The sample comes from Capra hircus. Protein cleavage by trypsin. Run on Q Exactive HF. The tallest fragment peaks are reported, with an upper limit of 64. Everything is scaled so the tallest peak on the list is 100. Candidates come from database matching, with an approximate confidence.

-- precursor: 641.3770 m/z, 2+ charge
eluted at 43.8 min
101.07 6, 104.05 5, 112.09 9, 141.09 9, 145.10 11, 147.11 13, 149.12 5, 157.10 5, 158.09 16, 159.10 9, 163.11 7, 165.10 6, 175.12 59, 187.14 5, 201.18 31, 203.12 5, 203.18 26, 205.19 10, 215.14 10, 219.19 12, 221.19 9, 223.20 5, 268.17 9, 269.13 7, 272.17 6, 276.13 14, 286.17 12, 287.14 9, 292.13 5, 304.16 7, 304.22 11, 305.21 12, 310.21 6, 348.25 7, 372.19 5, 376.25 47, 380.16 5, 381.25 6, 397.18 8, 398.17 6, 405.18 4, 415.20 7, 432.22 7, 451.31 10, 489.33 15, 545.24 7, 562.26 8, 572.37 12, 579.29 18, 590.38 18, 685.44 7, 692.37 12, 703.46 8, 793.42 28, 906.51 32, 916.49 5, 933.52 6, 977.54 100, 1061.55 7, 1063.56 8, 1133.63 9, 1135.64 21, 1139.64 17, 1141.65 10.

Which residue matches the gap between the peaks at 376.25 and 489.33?
Taking the difference yields 113.08, in agreement with leucine or isoleucine (L/I), residue mass 113.08.

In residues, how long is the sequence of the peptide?
The peptide has 8 residues.

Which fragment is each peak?
y1: 175.12
b1: 376.25
y7: 906.51
y6: 793.42
y4: 579.29
b3: 590.38
y1-NH3: 158.09
b2: 489.33
y5: 692.37
b3-H2O: 572.37
R-NH3 immonium: 112.09
y2-NH3: 287.14
y4-NH3: 562.26
b4: 703.46
y2: 304.16
y3: 432.22
y3-NH3: 415.20
a1: 348.25
b4-H2O: 685.44
Q immonium: 101.07
internal-FQE: 405.18

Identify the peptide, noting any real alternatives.
(+304.21)-AITIFQER 99%

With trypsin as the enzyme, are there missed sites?
No.

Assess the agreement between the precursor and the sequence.
Calculated m/z: 641.3770; error: -0.1 ppm.